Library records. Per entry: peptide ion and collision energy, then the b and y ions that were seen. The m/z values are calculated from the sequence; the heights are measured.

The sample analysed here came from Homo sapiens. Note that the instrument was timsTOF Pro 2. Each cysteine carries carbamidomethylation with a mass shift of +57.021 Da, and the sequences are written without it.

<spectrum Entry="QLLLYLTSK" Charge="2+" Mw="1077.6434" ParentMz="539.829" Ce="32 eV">
<data>
<Peak mz="234.145" abundance="32" ann="y2"/>
<Peak mz="335.193" abundance="32" ann="y3"/>
<Peak mz="448.277" abundance="32" ann="y4"/>
<Peak mz="611.340" abundance="100" ann="y5"/>
<Peak mz="631.381" abundance="24" ann="b5"/>
<Peak mz="724.424" abundance="58" ann="y6"/>
<Peak mz="837.508" abundance="76" ann="y7"/>
<Peak mz="950.592" abundance="28" ann="y8"/>
</data>
</spectrum>

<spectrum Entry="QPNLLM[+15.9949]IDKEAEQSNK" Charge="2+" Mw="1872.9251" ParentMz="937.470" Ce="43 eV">
<data>
<Peak mz="261.156" abundance="89" ann="y2"/>
<Peak mz="348.188" abundance="100" ann="y3"/>
<Peak mz="566.330" abundance="64" ann="b5"/>
<Peak mz="605.289" abundance="13" ann="y5"/>
<Peak mz="676.326" abundance="67" ann="y6"/>
<Peak mz="713.365" abundance="62" ann="b6"/>
<Peak mz="805.369" abundance="67" ann="y7"/>
<Peak mz="826.449" abundance="35" ann="b7"/>
<Peak mz="1069.571" abundance="99" ann="b9"/>
<Peak mz="1161.575" abundance="56" ann="y10"/>
</data>
</spectrum>

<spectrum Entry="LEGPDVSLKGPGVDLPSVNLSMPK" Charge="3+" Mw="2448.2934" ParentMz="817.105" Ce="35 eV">
<data>
<Peak mz="243.134" abundance="53" ann="b2"/>
<Peak mz="375.206" abundance="21" ann="y3"/>
<Peak mz="462.238" abundance="23" ann="y4"/>
<Peak mz="486.763" abundance="100" ann="y9++"/>
<Peak mz="543.305" abundance="38" ann="y10++"/>
<Peak mz="575.322" abundance="31" ann="y5"/>
<Peak mz="611.304" abundance="62" ann="b6"/>
<Peak mz="682.856" abundance="39" ann="b14++"/>
<Peak mz="689.365" abundance="35" ann="y6"/>
<Peak mz="698.336" abundance="31" ann="b7"/>
<Peak mz="739.398" abundance="58" ann="b15++"/>
<Peak mz="787.925" abundance="39" ann="b16++"/>
<Peak mz="788.433" abundance="18" ann="y7"/>
<Peak mz="811.420" abundance="53" ann="b8"/>
<Peak mz="831.441" abundance="42" ann="b17++"/>
<Peak mz="875.466" abundance="17" ann="y8"/>
<Peak mz="920.006" abundance="42" ann="y18++"/>
<Peak mz="939.515" abundance="28" ann="b9"/>
<Peak mz="972.518" abundance="59" ann="y9"/>
<Peak mz="1075.580" abundance="30" ann="y21++"/>
<Peak mz="1104.091" abundance="59" ann="y22++"/>
<Peak mz="1150.610" abundance="40" ann="b12"/>
<Peak mz="1200.629" abundance="23" ann="y11"/>
<Peak mz="1364.706" abundance="21" ann="b14"/>
</data>
</spectrum>

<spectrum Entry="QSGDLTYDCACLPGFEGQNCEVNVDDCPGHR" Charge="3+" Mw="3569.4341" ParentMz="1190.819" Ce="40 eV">
<data>
<Peak mz="535.228" abundance="90" ann="y9++"/>
<Peak mz="626.283" abundance="86" ann="y5"/>
<Peak mz="741.310" abundance="42" ann="y6"/>
<Peak mz="850.349" abundance="80" ann="y14++"/>
<Peak mz="856.337" abundance="51" ann="y7"/>
<Peak mz="878.860" abundance="54" ann="y15++"/>
<Peak mz="955.405" abundance="14" ann="y8"/>
<Peak mz="1040.399" abundance="20" ann="b9"/>
<Peak mz="1069.448" abundance="51" ann="y9"/>
<Peak mz="1093.953" abundance="100" ann="y19++"/>
<Peak mz="1230.510" abundance="43" ann="y21++"/>
<Peak mz="1384.551" abundance="25" ann="b12"/>
<Peak mz="1485.089" abundance="40" ann="y25++"/>
</data>
</spectrum>

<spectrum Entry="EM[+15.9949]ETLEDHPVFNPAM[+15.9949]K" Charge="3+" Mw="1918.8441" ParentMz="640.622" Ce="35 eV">
<data>
<Peak mz="277.085" abundance="82" ann="b2"/>
<Peak mz="294.148" abundance="43" ann="y2"/>
<Peak mz="406.128" abundance="73" ann="b3"/>
<Peak mz="460.239" abundance="66" ann="y8++"/>
<Peak mz="462.238" abundance="63" ann="y4"/>
<Peak mz="507.176" abundance="52" ann="b4"/>
<Peak mz="528.768" abundance="11" ann="y9++"/>
<Peak mz="576.281" abundance="84" ann="y5"/>
<Peak mz="620.260" abundance="43" ann="b5"/>
<Peak mz="650.803" abundance="57" ann="y11++"/>
<Peak mz="707.345" abundance="100" ann="y12++"/>
<Peak mz="723.349" abundance="44" ann="y6"/>
<Peak mz="749.302" abundance="22" ann="b6"/>
<Peak mz="757.869" abundance="42" ann="y13++"/>
<Peak mz="822.390" abundance="53" ann="y14++"/>
<Peak mz="822.418" abundance="57" ann="y7"/>
<Peak mz="864.329" abundance="62" ann="b7"/>
<Peak mz="919.471" abundance="26" ann="y8"/>
</data>
</spectrum>